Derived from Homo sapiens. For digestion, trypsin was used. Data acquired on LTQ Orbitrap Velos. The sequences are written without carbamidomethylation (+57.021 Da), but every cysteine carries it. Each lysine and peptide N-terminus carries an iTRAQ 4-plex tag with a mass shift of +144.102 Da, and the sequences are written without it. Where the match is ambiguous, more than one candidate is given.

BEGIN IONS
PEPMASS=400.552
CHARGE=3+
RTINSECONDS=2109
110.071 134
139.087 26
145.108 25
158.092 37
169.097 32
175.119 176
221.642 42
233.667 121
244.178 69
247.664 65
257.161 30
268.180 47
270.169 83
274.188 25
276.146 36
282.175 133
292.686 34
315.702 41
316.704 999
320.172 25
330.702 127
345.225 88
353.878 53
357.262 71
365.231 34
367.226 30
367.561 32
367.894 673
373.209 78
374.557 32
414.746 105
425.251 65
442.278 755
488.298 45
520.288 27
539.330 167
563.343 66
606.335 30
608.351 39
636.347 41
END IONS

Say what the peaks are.
175.119 -> y(1), 274.188 -> y(2), 345.225 -> y(3), 442.278 -> y(4), 221.642 -> y(4)++, 539.330 -> y(5), 270.169 -> y(5)++, 244.178 -> b(1), 357.262 -> b(2), 247.664 -> b(3)++, 158.092 -> y(1)-NH3, 257.161 -> y(2)-NH3, 425.251 -> y(4)-NH3, 608.351 -> y(6)-H3PO4, 373.209 -> y(7)-H3PO4++, 563.343 -> b(4)-H3PO4, 282.175 -> b(4)-H3PO4++, 330.702 -> b(5)-H3PO4++, 414.746 -> b(7)-H3PO4++, 367.894 -> parent-H3PO4+++, 169.097 -> internal PA, 110.071 -> imm H, 145.108 -> tag ion

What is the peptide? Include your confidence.
VLHS(ph)PPAVR, probability 0.99

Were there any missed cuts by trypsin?
No missed sites.

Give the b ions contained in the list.
b1, b2 and b3.

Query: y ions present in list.
y1, y2, y3, y4 and y5.